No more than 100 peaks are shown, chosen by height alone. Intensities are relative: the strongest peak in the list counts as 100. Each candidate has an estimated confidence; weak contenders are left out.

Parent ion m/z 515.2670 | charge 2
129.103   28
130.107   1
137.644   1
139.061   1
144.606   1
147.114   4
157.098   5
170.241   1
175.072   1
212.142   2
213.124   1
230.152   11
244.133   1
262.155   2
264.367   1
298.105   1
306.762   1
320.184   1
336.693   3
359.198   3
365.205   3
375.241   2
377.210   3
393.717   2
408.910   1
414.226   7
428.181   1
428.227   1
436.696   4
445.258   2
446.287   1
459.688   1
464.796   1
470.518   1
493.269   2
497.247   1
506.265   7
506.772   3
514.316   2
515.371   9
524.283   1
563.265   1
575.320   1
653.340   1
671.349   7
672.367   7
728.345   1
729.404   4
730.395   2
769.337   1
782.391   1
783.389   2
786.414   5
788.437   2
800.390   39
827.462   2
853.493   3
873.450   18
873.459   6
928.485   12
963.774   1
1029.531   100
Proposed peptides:
#1 TKEFFTEK: secure
Modified residues: none; Error: +1.5 ppm; Cleavages seen: 6 of 7; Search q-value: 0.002; From protein: Elongation factor 1 alpha-like protein (C1K9U9); Protein positions: 68-75; Measured neutral mass: 1028.519 Da
Fragment matches: 129.103: y1-H2O+, 130.107: y1-H2O+ iso1, 147.114: y1+, 212.142: b2-H2O+, 213.124: b2-NH3+, 230.152: b2+, 359.198: b3+, 377.210: y3+, 506.265: b4+, 524.283: y4+, 653.340: b5+, 671.349: y5+, 800.390: y6+, 928.485: y7+, 1029.531: prec+

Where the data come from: The sample was obtained from Diplonema papillatum. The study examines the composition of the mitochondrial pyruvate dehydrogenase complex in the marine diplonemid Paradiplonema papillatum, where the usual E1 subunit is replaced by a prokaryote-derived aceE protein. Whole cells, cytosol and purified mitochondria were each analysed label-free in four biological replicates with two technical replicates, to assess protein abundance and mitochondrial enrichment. Digest: trypsin. Acquired on LTQ Orbitrap Elite. These are deconvoluted peaks, so an ion of higher charge, the precursor included, can appear at its 1+ m/z.